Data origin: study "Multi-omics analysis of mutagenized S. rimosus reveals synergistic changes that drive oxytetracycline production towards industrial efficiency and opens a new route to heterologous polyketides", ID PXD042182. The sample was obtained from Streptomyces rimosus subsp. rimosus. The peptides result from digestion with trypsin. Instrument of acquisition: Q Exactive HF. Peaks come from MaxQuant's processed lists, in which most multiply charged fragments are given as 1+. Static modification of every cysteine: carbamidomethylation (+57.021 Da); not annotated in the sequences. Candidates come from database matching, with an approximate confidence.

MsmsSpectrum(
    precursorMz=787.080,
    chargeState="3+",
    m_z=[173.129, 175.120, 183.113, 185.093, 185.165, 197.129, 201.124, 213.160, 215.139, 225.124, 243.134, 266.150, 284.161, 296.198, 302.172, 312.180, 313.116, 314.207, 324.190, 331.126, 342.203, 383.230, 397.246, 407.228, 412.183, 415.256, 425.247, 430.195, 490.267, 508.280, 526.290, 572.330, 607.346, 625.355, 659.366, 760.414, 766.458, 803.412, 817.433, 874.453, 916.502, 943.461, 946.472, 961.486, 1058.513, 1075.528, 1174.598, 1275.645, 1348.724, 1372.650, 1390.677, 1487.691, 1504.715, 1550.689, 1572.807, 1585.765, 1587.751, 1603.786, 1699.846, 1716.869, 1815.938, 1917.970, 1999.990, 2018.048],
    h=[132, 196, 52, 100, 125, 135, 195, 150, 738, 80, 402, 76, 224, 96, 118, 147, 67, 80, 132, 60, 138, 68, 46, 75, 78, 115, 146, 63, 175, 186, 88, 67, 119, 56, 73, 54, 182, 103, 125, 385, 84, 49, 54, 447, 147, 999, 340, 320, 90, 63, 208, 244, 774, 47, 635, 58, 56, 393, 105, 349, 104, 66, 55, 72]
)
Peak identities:
y1	175.120
y2	312.180
y4	572.330
y5	659.366
y6	760.414
y7	817.433
y8	874.453
y9	961.486
y10	1075.528
y11	1174.598
y12	1275.645
y13	1390.677
y14	1504.715
y15	1603.786
y16	1716.869
y17	1815.938
y19	2018.048
b2	243.134
b3	342.203
y10-17	1058.513
y14-17	1487.691
y15-18	1585.765
y16-17	1699.846
b2-18	225.124
b3-18	324.190
b5-18	526.290
b6-18	625.355
a2	215.139
a3	314.207
int(VT-28)	173.129
int(VT-18)	183.113
int(IV-28)	185.165
int(VT)	201.124
int(IV)	213.160
int(VTT-18)	284.161
int(VTT)	302.172
int(NDT-18)	313.116
int(NDT)	331.126
int(IVTT)	415.256
int(VNDT)	430.195
Peptide call: EIVTTVLVNDTVNSGGTSFLHR
Confidence: 0.99
Modifications: none
Molecular formula: C102H167N29O35
Monoisotopic mass: 2358.2179 Da
Bonds covered: 18 of 21
From protein: NAD-specific glutamate dehydrogenase (gdhB2, A0ABY3Z564)
Residues: 1376-1397
Taxon: Streptomyces rimosus
Order not shown by the fragments: E1-I2, F19-L20